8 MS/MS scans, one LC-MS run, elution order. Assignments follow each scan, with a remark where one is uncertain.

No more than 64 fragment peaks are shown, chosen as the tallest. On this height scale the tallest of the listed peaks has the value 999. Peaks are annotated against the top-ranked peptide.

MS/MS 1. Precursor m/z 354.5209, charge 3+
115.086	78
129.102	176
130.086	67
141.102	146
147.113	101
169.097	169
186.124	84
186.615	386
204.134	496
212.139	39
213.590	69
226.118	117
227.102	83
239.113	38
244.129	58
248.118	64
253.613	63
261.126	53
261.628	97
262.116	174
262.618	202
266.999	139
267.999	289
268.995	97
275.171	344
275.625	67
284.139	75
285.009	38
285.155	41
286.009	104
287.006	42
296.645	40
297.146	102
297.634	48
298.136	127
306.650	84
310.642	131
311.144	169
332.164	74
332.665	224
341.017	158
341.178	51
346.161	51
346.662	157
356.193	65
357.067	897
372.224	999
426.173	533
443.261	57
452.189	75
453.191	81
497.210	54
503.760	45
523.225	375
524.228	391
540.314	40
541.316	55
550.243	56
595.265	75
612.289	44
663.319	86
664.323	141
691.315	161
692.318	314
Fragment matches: 147.113 -> y1, 204.134 -> y2, 275.171 -> y3, 372.224 -> y4, 186.615 -> y4++, 443.261 -> y5, 540.314 -> y6, 261.628 -> b5++, 129.102 -> y1-H2O, 130.086 -> y1-NH3, 186.124 -> y2-H2O, 226.118 -> int PAG
Candidates, best first:
1. GND[Dehydrated]RPPAPAGK (0.80)

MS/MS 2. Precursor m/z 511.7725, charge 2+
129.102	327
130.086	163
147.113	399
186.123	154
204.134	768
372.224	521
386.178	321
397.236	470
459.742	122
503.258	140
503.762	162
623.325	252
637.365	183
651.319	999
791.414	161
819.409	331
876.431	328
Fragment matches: 147.113 -> y1, 204.134 -> y2, 372.224 -> y4, 637.365 -> y7, 397.236 -> y8++, 386.178 -> b3, 651.319 -> b6, 819.409 -> b8, 876.431 -> b9, 129.102 -> y1-H2O, 130.086 -> y1-NH3, 186.123 -> y2-H2O, 623.325 -> a6, 791.414 -> a8, 503.258 -> parent-NH3++, 503.762 -> parent-NH3++ iso1
Candidates, best first:
1. NDRPPAPAGK (0.99)
Modified residues: none
Chemical formula: C43H71N15O14
Error: -0.0 ppm
Explained intensity: 98%
Cleavages seen: 5 of 9
Organism: Escherichia coli

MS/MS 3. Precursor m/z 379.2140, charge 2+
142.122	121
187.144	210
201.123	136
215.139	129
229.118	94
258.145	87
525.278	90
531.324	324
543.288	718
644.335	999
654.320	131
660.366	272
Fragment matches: 258.145 -> y3, 543.288 -> y5, 644.335 -> y6, 215.139 -> b2, 525.278 -> y5-H2O, 187.144 -> a2
Candidates, best first:
1. LTERPAA (0.95)
Modified residues: none
Chemical formula: C32H56N10O11
Error: +0.6 ppm
Explained intensity: 67%
Cleavages seen: 3 of 6
Organism: Escherichia coli

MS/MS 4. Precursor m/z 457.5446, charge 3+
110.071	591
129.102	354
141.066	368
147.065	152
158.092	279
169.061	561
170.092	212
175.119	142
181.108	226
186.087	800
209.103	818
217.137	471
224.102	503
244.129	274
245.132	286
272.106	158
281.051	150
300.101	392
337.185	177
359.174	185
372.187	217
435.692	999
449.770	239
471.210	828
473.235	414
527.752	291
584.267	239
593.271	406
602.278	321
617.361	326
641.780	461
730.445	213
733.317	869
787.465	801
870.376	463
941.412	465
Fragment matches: 244.129 -> y2, 372.187 -> y3, 473.235 -> y4, 602.278 -> y5, 733.317 -> y6, 870.376 -> y7, 435.692 -> y7++, 941.412 -> y8, 471.210 -> y8++, 527.752 -> y9++, 593.271 -> y10++, 186.087 -> b2, 129.102 -> y1-H2O, 584.267 -> y5-H2O, 641.780 -> y11-NH3++, 169.061 -> b2-NH3, 300.101 -> b3-NH3, 158.092 -> a2, 181.108 -> int AH-CO, 209.103 -> int AH, 217.137 -> int ML-CO, 245.132 -> int ML, 359.174 -> int NML, 110.071 -> Imm-H
Candidates, best first:
1. ANMLAHMETQN[Ammonia-loss]K (0.40)
2. ANMLAHMETQ[Ammonia-loss]NK (0.30)

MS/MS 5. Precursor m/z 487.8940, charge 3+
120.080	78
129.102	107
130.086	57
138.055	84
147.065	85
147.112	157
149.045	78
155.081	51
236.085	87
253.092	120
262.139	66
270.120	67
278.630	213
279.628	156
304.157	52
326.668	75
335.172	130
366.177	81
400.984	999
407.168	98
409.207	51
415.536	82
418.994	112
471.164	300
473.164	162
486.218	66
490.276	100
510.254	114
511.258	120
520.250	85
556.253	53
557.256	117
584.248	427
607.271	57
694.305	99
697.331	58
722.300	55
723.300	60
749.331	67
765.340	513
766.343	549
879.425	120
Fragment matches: 147.112 -> y1, 262.139 -> y2, 409.207 -> y3, 510.254 -> y4, 607.271 -> y5, 694.305 -> y6, 765.340 -> y7, 471.164 -> b4, 236.085 -> b4++, 584.248 -> b5, 697.331 -> b6, 129.102 -> y1-H2O, 130.086 -> y1-NH3, 155.081 -> b2-CH4SO, 407.168 -> b4-CH4SO, 520.250 -> b5-CH4SO, 556.253 -> a5, 366.177 -> int HDI, 120.080 -> Imm-F
Candidates, best first:
1. AM[Oxidation]HDIIASD[Dehydrated]TFDK (0.60)
2. AM[Oxidation]HDIIAS[Dehydrated]DTFDK (0.20)
3. AM[Oxidation]HDIIASDT[Dehydrated]FDK (0.05)
Organism: Escherichia coli

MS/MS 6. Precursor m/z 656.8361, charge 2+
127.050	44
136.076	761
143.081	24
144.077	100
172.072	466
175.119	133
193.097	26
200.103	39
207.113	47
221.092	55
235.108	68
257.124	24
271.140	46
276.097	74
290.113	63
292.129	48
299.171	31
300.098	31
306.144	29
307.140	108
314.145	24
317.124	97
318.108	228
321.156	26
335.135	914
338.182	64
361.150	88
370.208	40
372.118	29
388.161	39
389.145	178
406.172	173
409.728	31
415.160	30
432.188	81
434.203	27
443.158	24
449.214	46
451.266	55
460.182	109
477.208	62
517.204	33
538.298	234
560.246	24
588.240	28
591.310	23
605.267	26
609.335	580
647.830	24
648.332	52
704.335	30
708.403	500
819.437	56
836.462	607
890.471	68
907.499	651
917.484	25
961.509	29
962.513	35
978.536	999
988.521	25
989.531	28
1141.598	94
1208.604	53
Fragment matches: 175.119 -> y1, 338.182 -> y2, 451.266 -> y3, 538.298 -> y4, 609.335 -> y5, 708.403 -> y6, 836.462 -> y7, 907.499 -> y8, 978.536 -> y9, 1141.598 -> y10, 172.072 -> b2, 335.135 -> b3, 406.172 -> b4, 477.208 -> b5, 605.267 -> b6, 704.335 -> b7, 321.156 -> y2-NH3, 819.437 -> y7-NH3, 409.728 -> y7-H2O++, 890.471 -> y8-NH3, 961.509 -> y9-NH3, 317.124 -> b3-H2O, 318.108 -> b3-NH3, 388.161 -> b4-H2O, 389.145 -> b4-NH3, 460.182 -> b5-NH3, 588.240 -> b6-NH3, 144.077 -> a2, 307.140 -> a3, 449.214 -> a5, 647.830 -> parent-H2O++, 143.081 -> int AA, 193.097 -> int GY-CO, 200.103 -> int AQ, 207.113 -> int YA-CO, 221.092 -> int GY, 235.108 -> int YA, 271.140 -> int AAQ, 292.129 -> int GYA, 299.171 -> int AQV, 306.144 -> int YAA, 370.208 -> int AAQV, 434.203 -> int YAAQ, 136.076 -> Imm-Y, 962.513 -> y9-NH3 iso1
Candidates, best first:
1. NGYAAQVASLYR (0.99)
Modified residues: none
Chemical formula: C58H89N17O18
Error: +0.4 ppm
Explained intensity: 91%
Cleavages seen: 10 of 11
Organism: Escherichia coli

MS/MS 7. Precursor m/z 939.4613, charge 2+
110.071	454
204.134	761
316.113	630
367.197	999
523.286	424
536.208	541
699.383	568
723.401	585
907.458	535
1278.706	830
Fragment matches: 204.134 -> y2, 367.197 -> y3, 523.286 -> y5, 723.401 -> y7, 1278.706 -> y12, 316.113 -> b3, 699.383 -> y13-H2O++, 536.208 -> b5-CH4SO, 907.458 -> parent-CH4SO++, 110.071 -> Imm-H
Candidates, best first:
1. DEAM[Oxidation]HPLTLMTVGVYGK (0.85)
Modified residues: oxidation on M4
Chemical formula: C82H132N20O26S2
Error: +0.9 ppm
Explained intensity: 100%
Cleavages seen: 6 of 16
Organism: Escherichia coli

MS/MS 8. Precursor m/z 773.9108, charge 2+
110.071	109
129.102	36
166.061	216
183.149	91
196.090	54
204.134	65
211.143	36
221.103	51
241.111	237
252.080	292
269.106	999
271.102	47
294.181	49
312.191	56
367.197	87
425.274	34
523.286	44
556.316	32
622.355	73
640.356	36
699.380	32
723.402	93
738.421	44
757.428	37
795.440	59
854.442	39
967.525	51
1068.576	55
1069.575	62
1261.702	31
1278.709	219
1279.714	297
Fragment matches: 204.134 -> y2, 367.197 -> y3, 523.286 -> y5, 622.355 -> y6, 723.402 -> y7, 854.442 -> y8, 967.525 -> y9, 1068.576 -> y10, 1278.709 -> y12, 269.106 -> b2, 129.102 -> y1-H2O, 699.380 -> y13-H2O++, 241.111 -> a2, 183.149 -> int PL-CO, 211.143 -> int PL, 294.181 -> int PLT-H2O, 312.191 -> int PLT, 425.274 -> int PLTL, 556.316 -> int PLTLM, 110.071 -> Imm-H, 1069.575 -> y10 iso1, 1279.714 -> y12 iso1
Candidates, best first:
1. MHPLTLMTVGVYGK (0.99)
Modified residues: none
Chemical formula: C70H115N17O18S2
Error: +1.5 ppm
Explained intensity: 76%
Cleavages seen: 9 of 13
Organism: Escherichia coli

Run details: Derived from Escherichia coli. Peptides were generated by digestion with trypsin. Instrument: Orbitrap Astral.